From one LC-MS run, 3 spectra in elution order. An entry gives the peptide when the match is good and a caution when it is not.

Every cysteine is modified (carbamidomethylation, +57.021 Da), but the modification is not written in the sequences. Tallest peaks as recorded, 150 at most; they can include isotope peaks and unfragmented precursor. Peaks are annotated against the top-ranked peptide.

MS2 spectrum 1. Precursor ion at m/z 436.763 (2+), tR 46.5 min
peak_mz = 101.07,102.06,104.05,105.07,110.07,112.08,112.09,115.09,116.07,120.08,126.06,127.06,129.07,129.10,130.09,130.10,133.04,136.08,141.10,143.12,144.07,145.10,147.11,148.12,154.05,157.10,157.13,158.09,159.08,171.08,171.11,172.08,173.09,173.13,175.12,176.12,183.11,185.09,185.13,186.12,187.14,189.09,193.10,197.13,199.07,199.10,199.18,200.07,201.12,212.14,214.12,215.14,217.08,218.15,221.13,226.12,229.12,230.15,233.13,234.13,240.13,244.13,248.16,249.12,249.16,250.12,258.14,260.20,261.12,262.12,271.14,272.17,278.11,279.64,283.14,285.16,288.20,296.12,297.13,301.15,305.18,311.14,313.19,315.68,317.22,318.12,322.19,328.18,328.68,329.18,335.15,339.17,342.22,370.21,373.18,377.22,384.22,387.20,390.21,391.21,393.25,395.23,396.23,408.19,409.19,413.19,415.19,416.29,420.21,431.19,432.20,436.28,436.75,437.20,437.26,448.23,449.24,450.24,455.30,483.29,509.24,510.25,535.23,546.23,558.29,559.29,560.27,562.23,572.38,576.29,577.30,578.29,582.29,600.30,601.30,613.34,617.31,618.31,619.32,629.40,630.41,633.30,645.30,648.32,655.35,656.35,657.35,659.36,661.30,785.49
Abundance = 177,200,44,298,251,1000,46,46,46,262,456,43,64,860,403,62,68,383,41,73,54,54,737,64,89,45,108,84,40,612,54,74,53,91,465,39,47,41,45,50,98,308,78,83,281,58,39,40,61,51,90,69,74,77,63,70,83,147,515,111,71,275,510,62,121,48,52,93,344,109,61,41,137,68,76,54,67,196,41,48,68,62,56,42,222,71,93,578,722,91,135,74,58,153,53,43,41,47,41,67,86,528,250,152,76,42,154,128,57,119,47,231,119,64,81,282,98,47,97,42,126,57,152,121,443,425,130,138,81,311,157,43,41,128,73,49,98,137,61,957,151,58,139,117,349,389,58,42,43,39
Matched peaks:
ion	m/z
y1 +K	147.11
y2 +I	260.20
y3 +G	317.22
y4 +V	416.29
y6 +GV	572.38
y7 +G	629.40
b2 +(+27.99)-SK	244.13
b3 +G	301.15
y1-H2O	129.10
y1-NH3	130.09
b2-H2O	226.12
b3-H2O	283.14
b4-NH3(2+)	171.08
y1-H2O+i	130.10
y1+i	148.12
Putative IDs: {"(+27.99)-SKGGVVGIK": "50%", "SK(+27.99)GGVVGIK": "30%", "S(+27.99)KGGVVGIK": "10%"}
Localization is not certain.

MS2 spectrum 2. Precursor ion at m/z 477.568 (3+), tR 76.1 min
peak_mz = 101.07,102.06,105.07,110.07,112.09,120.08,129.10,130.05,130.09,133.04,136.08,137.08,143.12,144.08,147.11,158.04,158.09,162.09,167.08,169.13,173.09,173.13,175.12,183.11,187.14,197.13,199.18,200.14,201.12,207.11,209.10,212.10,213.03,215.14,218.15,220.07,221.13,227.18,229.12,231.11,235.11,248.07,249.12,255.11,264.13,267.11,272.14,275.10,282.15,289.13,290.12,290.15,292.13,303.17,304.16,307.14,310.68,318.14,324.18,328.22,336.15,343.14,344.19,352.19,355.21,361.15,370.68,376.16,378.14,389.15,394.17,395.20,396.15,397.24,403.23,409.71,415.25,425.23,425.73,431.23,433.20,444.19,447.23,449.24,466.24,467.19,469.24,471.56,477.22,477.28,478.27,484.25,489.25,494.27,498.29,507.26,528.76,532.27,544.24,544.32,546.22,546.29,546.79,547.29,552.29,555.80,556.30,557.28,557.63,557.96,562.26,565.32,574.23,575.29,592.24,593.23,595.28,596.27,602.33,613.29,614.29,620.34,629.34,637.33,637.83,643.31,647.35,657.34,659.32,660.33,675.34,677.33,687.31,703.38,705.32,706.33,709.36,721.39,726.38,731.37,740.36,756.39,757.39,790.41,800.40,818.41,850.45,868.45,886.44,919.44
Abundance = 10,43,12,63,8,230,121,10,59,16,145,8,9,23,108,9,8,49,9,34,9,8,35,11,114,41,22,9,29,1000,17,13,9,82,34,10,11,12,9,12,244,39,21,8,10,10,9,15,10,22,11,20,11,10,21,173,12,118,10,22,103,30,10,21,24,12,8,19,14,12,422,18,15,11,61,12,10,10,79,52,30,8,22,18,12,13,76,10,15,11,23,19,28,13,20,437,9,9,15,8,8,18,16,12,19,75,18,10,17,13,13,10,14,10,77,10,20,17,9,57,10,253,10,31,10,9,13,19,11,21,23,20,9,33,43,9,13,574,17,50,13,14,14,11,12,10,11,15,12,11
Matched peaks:
ion	m/z
y1 +K	147.11
y2 +A	218.15
y3 +H	355.21
y4 +E	484.25
y5 +E	613.29
y6 +L	726.38
y8(2+) +RL	498.29
y9(2+) +D	555.80
y10(2+) +Y	637.33
b1 +(+27.99)-E	158.04
b4 +YDR	592.24
b5 +L	705.32
b6 +L	818.41
b6(2+)	409.71
y1-H2O	129.10
y1-NH3	130.09
y2-H2O	200.14
y2-NH3	201.12
y4-H2O	466.24
y5-H2O	595.28
y5-NH3	596.27
y6-NH3	709.36
b4-H2O	574.23
b5-H2O	687.31
a1	130.05
a6	790.41
precursor-H2O(3+)	471.56
imm(E)	102.06
imm(H)	110.07
imm(R-NH3)	112.09
imm(Y)	136.08
imm(Y)+i	137.08
y9(2+)+i	556.30
y5+i	614.29
y10(2+)+i	637.83
b5+i	706.33
Putative IDs: {"(+27.99)-EYDRLLEEHAK": "35%"}

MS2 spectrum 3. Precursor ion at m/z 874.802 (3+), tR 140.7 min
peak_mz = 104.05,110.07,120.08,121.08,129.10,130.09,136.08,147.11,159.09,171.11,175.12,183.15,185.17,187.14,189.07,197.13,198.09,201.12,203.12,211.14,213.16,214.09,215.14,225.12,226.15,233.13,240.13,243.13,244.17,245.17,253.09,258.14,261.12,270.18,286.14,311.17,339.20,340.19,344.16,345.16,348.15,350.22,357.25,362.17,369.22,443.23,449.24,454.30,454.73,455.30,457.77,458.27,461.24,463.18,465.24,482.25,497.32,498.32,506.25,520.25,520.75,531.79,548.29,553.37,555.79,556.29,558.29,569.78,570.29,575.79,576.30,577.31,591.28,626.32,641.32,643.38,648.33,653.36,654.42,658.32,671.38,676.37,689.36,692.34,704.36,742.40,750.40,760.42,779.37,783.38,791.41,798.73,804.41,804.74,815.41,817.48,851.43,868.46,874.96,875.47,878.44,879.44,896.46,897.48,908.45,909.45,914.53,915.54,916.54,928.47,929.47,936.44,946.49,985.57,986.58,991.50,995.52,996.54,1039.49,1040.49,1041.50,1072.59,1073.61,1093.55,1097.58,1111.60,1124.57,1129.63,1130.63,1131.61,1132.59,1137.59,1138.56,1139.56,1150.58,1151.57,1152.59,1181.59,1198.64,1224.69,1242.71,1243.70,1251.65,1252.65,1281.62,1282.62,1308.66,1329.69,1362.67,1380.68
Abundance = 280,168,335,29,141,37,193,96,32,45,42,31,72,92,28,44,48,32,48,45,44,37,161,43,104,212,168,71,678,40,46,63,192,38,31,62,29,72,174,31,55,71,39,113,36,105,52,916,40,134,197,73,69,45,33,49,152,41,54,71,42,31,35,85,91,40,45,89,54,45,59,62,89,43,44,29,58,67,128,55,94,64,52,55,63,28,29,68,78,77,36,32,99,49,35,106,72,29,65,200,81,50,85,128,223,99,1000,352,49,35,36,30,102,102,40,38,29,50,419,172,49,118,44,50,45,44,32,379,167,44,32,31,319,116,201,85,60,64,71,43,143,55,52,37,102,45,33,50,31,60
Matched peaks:
ion	m/z
y1 +K	147.11
y2 +P	244.17
y3 +L	357.25
y4 +P	454.30
y5 +V	553.37
y6 +T	654.42
y7 +Y	817.48
y8 +P	914.53
y8(2+)	457.77
y9 +A	985.57
y10 +S	1072.59
y11 +G	1129.63
y12 +L	1242.71
b2 +(+27.99)-TI	243.13
b3 +P	340.19
b8	946.49
b9 +F	1093.55
b10 +G	1150.58
b10(2+)	575.79
b11 +M	1281.62
b11(2+)	641.32
b12 +V	1380.68
y1-H2O	129.10
y1-NH3	130.09
y2-H2O	226.15
y11-H2O	1111.60
y12-H2O	1224.69
b2-H2O	225.12
b8-H2O	928.47
b8-NH3	929.47
b8-NH3(2+)	465.24
b12-H2O	1362.67
b21-H2O(2+)	1124.57
b22-NH3(2+)	1181.59
a2	215.14
internal LG	171.11
internal IP-CO	183.15
internal VL-CO	185.17
internal GM	189.07
internal VP	197.13
internal TV	201.12
internal IP	211.14
internal VL	213.16
internal PY-CO	233.13
internal LGS-H2O	240.13
internal LGS	258.14
internal PY	261.12
internal VLG	270.18
internal PYT-H2O	344.16
internal PYS	348.15
internal PYT	362.17
internal IPYS	461.24
internal PYSD	463.18
internal PYTVP	558.29
internal PYTVPL	671.38
internal PYSDKL	704.36
imm(M)	104.05
imm(F)	120.08
imm(Y)	136.08
imm(F)+i	121.08
y2+i	245.17
internal PYT-H2O+i	345.16
y4+i	455.30
y8(2+)+i	458.27
b10(2+)+i	576.30
y8+i	915.54
y8+2i	916.54
y9+i	986.58
y11+i	1130.63
y12+i	1243.70
b11+i	1282.62
Putative IDs: {"(+27.99)-TIPYSDKLFGMVLGSAPYTVPLPK": "70%", "T(+27.99)IPYSDKLFGMVLGSAPYTVPLPK": "5%", "TIPYS(+27.99)DKLFGMVLGSAPYTVPLPK": "5%"}
Localization is not certain.

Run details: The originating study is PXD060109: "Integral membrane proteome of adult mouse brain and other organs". The biological material was derived from Mus musculus. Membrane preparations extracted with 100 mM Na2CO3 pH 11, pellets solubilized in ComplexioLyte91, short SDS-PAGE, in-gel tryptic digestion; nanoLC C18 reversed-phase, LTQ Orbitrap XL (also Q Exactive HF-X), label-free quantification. Sample details: genotype: wild type; material: skeletal muscle; extract: integral membrane fraction (carbonate-extracted); time: adult. The protease here was trypsin.